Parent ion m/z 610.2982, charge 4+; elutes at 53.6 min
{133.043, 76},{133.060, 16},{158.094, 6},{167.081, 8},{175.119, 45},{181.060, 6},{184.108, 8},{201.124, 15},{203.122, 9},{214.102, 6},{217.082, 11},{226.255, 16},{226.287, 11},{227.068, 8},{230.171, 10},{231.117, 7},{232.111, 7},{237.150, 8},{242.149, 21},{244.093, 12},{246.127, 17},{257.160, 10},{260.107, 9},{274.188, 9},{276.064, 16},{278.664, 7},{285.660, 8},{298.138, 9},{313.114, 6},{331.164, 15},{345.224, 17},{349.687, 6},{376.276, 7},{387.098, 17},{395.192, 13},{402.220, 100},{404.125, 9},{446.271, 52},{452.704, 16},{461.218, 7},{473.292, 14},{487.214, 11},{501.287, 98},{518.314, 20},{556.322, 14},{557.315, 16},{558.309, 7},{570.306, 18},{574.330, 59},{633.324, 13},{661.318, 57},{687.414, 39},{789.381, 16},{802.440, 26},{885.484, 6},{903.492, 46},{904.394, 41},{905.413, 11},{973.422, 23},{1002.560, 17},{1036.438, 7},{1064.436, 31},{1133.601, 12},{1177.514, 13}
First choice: [+229.1629]-GDVC[+57.0215]QDC[+57.0215]IQMVTDIQTAVR
How sure: very strong, 99%
Mods: a TMT 6/10/11-plex tag on the N-terminus, carbamidomethylation on C4 and carbamidomethylation on C7; Molecular formula: C96[13C]4H169N28[15N]O35S3; Theoretical neutral mass: 2437.1603 Da; Mass error: +1.4 ppm; Bond coverage: 17 of 18; Residues the ladder does not order: G1-D2
Fragment assignments:
mz,ion
175.119,y1 +R
274.188,y2 +V
345.224,y3 +A
446.271,y4 +T
574.330,y5 +Q
687.414,y6 +I
802.440,y7 +D
903.492,y8 +T
1002.560,y9 +V
1133.601,y10 +M
402.220,b2 +[+229.1629]-GD
501.287,b3 +V
661.318,b4 +C[+57.0215]
789.381,b5 +Q
904.394,b6 +D
1064.436,b7 +C[+57.0215]
1177.514,b8 +I
158.094,y1-NH3
257.160,y2-NH3
556.322,y5-H2O
278.664,y5-H2O++
885.484,y8-H2O
473.292,a3
633.324,a4
1036.438,a7
201.124,int. VT
203.122,int. MV-CO
217.082,int. TD
231.117,int. MV
232.111,int. VC[+57.0215]-CO
242.149,int. IQ
244.093,int. QD
260.107,int. VC[+57.0215]
276.064,int. DC[+57.0215]
404.125,int. C[+57.0215]QD
133.043,immonium C(cam)
230.171,tag ion

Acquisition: Sampled organism(s): Homo sapiens. Sample conditions: strain: SaOS-2; material: osteosarcoma cells; tmt mix: MST4 overexpression and empty vector control, three replicates each. The peptides come from proteins digested with trypsin. MS2 spectra: HCD, acquired on Orbitrap Fusion.